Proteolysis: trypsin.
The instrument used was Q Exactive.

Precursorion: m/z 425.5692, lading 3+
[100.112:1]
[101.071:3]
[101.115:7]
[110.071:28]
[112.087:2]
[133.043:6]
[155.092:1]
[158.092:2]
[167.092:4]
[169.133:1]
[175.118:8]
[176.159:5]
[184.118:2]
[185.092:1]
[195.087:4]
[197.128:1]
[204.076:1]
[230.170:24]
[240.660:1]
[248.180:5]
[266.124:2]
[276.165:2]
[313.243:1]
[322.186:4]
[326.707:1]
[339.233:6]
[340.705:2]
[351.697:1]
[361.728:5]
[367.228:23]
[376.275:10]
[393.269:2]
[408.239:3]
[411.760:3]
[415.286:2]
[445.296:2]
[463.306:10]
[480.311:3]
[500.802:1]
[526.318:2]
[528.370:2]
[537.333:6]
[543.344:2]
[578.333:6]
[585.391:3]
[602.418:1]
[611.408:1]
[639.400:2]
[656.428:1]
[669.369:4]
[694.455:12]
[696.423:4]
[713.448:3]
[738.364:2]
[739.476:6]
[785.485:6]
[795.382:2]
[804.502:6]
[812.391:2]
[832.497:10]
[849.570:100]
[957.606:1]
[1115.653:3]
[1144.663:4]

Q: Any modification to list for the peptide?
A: Yes, the peptide has a TMT 6/10/11-plex tag on the N-terminus, carbamidomethylation on C4 and a TMT 6/10/11-plex tag on K7.

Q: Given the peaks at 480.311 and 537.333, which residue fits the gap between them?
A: The match is glycine (G): gap 57.022, residue mass 57.021.

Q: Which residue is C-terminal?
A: K, lysine.

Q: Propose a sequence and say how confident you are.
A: (tmt)-HIGC(cam)DSK(tmt)
Reliability: almost certain
Next best: nothing close

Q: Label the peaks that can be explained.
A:
110.071,Imm-H
133.043,Imm-C(cam)
184.118,b1++
230.170,tag ion
240.660,b2++
339.233,a1
367.228,b1
376.275,y1
445.296,y2-H2O
463.306,y2
480.311,b2
537.333,b3
578.333,y3
738.364,y4
795.382,y5
812.391,b5

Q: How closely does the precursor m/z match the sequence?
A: The calculated m/z equals 425.5691; accordingly, the error equals +0.2 ppm.

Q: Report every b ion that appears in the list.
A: b1, b2, b3 and b5.

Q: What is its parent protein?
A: Uncharacterized protein (NEMVEDRAFT_v1g239175, A7RLP7), residues 136 to 142.